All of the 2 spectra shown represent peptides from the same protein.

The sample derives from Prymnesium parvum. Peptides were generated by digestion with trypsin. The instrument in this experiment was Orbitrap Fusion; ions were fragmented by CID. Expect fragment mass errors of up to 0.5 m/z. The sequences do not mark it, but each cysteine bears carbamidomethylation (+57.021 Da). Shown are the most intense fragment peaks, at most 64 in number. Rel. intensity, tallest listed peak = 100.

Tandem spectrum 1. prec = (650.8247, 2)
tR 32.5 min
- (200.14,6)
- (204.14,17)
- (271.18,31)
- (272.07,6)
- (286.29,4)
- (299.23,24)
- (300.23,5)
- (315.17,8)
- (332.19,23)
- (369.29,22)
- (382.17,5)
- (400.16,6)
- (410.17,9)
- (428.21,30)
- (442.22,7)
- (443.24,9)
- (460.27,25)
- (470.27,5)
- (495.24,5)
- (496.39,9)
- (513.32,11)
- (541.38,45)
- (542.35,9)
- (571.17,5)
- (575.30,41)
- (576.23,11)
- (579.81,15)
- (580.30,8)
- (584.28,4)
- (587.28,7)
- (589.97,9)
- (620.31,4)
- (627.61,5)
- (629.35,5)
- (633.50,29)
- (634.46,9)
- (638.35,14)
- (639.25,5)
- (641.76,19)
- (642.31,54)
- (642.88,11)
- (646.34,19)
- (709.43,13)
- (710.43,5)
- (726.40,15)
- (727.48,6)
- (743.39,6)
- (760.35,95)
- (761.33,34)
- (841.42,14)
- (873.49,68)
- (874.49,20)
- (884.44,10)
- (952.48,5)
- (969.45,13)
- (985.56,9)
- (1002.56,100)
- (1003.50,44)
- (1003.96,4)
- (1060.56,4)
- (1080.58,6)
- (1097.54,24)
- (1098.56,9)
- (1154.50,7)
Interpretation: AAGVELNADQQGK
Match confidence: 99%
Ions assigned:
y9	1002.56
y7	760.35
y8	873.49
precursor-H2O++	642.31
b6	541.38
y9 iso1	1003.50
y5	575.30
y7 iso1	761.33
a4	271.18
b5	428.21
y4	460.27
b11	1097.54
b4	299.23
y3	332.19
y8 iso1	874.49
y6	646.34
y2	204.14
y11++	579.81
b8	726.40
b7-NH3	638.35
b9	841.42
b10	969.45
b8-NH3	709.43
a6	513.32
y5 iso1	576.23
b6 iso1	542.35
b5-H2O	410.17
y9-NH3	985.56
b11 iso1	1098.56
y4-NH3	443.24
y3-NH3	315.17
b12	1154.50
y4-H2O	442.22
y7-NH3	743.39
b8 iso1	727.48
b11-NH3	1080.58
b3	200.14
a5	400.16
y6-NH3	629.35
b8-NH3 iso1	710.43
b7-NH3 iso1	639.25
b10-NH3	952.48

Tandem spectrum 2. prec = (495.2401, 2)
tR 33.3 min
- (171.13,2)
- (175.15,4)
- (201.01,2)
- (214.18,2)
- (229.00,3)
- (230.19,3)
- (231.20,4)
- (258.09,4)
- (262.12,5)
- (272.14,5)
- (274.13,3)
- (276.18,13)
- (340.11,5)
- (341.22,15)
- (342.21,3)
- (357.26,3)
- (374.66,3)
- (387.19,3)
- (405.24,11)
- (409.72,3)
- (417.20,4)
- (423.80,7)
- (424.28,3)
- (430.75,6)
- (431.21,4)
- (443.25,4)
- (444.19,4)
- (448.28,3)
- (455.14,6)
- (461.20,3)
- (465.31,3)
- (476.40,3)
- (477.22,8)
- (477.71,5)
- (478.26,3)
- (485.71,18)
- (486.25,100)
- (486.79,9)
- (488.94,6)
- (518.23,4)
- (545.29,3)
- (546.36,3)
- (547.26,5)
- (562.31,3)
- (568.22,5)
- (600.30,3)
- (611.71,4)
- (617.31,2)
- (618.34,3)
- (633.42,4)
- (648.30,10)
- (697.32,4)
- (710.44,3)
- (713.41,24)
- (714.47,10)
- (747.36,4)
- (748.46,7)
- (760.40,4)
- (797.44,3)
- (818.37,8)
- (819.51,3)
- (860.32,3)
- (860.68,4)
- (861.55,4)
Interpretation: QIDDLEEK
Match confidence: 99%
Ions assigned:
precursor-H2O++	486.25
y2	276.18
y3	405.24
y6	748.46
y5	633.42
b6-NH3	697.32
y7	861.55
b3	357.26
a2	214.18

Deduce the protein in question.
WIBG Mago-binding domain-containing protein (AB1Y20_016463, A0AB34IFY5).

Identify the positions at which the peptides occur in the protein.
QIDDLEEK (163-170), AAGVELNADQQGK (228-240).

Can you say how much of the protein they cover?
Coverage by residue: 21 of 260 (8%).